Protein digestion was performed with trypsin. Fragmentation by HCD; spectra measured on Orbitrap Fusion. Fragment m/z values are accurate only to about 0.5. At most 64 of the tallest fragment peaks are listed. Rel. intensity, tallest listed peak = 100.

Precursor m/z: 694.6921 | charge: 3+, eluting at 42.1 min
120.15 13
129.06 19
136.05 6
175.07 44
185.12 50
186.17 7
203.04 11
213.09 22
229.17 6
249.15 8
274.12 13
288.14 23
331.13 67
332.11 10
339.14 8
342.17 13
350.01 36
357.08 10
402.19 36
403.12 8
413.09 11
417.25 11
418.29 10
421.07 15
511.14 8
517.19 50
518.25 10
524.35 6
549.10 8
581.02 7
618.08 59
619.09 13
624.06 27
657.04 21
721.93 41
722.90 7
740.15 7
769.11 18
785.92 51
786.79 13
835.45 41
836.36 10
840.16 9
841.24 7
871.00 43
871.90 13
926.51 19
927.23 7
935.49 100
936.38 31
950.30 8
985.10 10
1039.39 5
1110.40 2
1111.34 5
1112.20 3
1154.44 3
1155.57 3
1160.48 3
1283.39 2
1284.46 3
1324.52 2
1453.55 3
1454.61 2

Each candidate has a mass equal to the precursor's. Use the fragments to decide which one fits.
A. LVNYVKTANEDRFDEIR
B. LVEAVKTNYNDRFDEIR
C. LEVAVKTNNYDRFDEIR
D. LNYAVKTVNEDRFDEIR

The peptide is LVEAVKTNYNDRFDEIR (B).

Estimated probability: 99%
What each peak is: 935.49 (y15²⁺) | 785.92 (y12²⁺) | 185.12 (a2) | 175.07 (y1) | 871.00 (y14²⁺) | 721.93 (y11²⁺) | 835.45 (y6 or y13²⁺) | 624.06 (y15³⁺ or b11²⁺) | 288.14 (y2) | 213.09 (b2) | 657.04 (y16³⁺) | 926.51 (y15-H2O²⁺) | 120.15 (immonium F) | 342.17 (b3) | 417.25 (y3) | 413.09 (b4) | 985.10 (y16²⁺) | 950.30 (y7) | 581.02 (y14³⁺) | 136.05 (immonium Y) | 1324.52 (y10-NH3)